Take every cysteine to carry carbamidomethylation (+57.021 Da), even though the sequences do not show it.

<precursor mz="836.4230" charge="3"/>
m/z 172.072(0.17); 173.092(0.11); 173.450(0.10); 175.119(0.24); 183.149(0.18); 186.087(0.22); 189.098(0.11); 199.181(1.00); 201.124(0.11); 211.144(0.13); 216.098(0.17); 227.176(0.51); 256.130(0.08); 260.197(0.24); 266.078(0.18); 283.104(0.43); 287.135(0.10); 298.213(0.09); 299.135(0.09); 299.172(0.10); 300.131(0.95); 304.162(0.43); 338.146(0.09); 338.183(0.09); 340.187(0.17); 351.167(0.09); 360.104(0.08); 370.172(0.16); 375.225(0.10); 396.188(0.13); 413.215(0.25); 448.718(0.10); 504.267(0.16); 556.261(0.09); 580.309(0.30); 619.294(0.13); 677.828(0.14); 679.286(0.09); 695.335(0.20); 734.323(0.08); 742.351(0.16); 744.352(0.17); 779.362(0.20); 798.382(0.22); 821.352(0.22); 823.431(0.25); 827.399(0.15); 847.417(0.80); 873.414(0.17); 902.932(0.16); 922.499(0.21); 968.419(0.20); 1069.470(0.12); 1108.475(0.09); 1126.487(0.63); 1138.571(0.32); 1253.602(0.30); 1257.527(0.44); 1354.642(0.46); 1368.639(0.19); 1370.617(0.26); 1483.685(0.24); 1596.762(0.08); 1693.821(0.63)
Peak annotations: 199.181 [a2], 847.417 [y14²⁺], 1693.821 [y14], 227.176 [b2], 1354.642 [y11], 1138.571 [y9], 580.309 [y4], 1253.602 [y10], 823.431 [y6], 175.119 [y1], 1483.685 [y12], 186.087 [int AN], 922.499 [y7], 695.335 [y5], 183.149 [int PL-CO], 216.098 [int NT], 340.187 [int EPL], 902.932 [y15-H2O²⁺], 742.351 [y12²⁺], 677.828 [y11²⁺], 211.144 [int PL], 173.092 [int TA], 299.172 [int IAN], 287.135 [int ANT], 298.213 [b3], 338.183 [y2], 556.261 [int PLETD], 1596.762 [y13]
Candidates, best first:
  IIANTTAEPLETDSEVKDEIYR (near certain)
Mods: none
Cleavages seen: 14 of 21
Taxon: Fusobacterium nucleatum
Order not shown by the fragments: N4-E8, S14-E15, E19-I20
Likely also present: NGQLMGTFSDDEDLK [z=2] - 172.072 [b2], 260.197 [y2], 300.131 [b3], 375.225 [y3], 413.215 [b4], 504.267 [y4], 619.294 [y5], 734.323 [y6], 821.352 [y7], 968.419 [y8], 1069.470 [y9], 1126.487 [y10], 1257.527 [y11], 1370.617 [y12]

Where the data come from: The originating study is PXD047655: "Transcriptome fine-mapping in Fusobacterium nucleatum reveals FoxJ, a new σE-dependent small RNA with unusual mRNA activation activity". The sample analysed here came from Fusobacterium nucleatum subsp. nucleatum ATCC 23726. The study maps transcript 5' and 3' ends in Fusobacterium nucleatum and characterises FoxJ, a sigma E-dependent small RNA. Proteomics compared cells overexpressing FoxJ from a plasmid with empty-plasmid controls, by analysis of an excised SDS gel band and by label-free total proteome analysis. Sample details: strain: ATCC 23726; material: cells; genome: NZ_CP028109.1. Proteins were proteolysed with trypsin. Instrument used: Orbitrap Fusion. Fragmentation used: HCD.